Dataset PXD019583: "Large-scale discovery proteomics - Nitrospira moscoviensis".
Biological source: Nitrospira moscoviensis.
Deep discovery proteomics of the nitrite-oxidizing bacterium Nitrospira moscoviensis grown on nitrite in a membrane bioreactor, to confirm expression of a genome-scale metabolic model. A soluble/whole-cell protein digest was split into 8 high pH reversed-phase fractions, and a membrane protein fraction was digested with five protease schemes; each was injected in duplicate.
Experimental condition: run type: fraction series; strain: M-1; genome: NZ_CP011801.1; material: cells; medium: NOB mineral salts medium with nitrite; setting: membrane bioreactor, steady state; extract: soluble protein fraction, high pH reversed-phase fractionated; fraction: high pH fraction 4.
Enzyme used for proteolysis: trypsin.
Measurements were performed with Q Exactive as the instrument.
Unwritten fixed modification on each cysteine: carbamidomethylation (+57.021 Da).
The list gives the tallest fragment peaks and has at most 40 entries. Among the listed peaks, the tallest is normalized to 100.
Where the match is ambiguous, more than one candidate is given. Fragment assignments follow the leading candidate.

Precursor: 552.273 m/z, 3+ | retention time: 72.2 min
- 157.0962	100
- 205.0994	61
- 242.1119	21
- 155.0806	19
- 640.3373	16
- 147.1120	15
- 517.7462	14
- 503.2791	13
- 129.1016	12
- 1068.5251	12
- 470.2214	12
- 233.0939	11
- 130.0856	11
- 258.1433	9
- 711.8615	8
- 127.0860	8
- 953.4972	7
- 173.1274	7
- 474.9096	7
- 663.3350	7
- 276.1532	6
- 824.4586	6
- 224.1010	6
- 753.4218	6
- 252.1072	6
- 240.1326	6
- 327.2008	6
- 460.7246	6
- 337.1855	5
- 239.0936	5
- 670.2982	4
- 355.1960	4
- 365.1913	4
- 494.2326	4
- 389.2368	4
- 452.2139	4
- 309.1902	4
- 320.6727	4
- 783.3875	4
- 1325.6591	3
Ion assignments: {"y_1": 147.1120, "y_2": 276.1532, "y_3": 389.2368, "y_4": 503.2791, "y_5": 640.3373, "y_5++": 320.6727, "y_6": 753.4218, "y_7": 824.4586, "y_8": 953.4972, "y_9": 1068.5251, "y_12": 1325.6591, "y_12++": 663.3350, "y_13++": 711.8615, "y_13+++": 474.9096, "b_2": 233.0939, "y_1-H2O": 129.1016, "y_1-NH3": 130.0856, "y_2-H2O": 258.1433, "a_2": 205.0994, "internal PG-CO": 127.0860, "internal PG": 155.0806, "internal PGS-H2O": 224.1010, "internal PGS": 242.1119, "internal HN": 252.1072, "internal PGSL": 355.1960, "internal LHN": 365.1913, "internal PGSLD": 470.2214, "internal HNLE": 494.2326}
Peptide candidates:
1) TMPGSLDEALHNLEK: almost certain
Modified residues: none | Chemical formula: C70H115N19O25S | Theoretical neutral mass: 1653.8032 Da | Explained intensity: 65% | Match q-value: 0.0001 | From protein: Glutamine synthetase (glnA, A0A0K2G9R8) | Position in protein: 409-423 | Taxon: Nitrospira moscoviensis | Neutral mass: 1653.797 Da | Residues the ladder does not order: T1-M2, G4-L6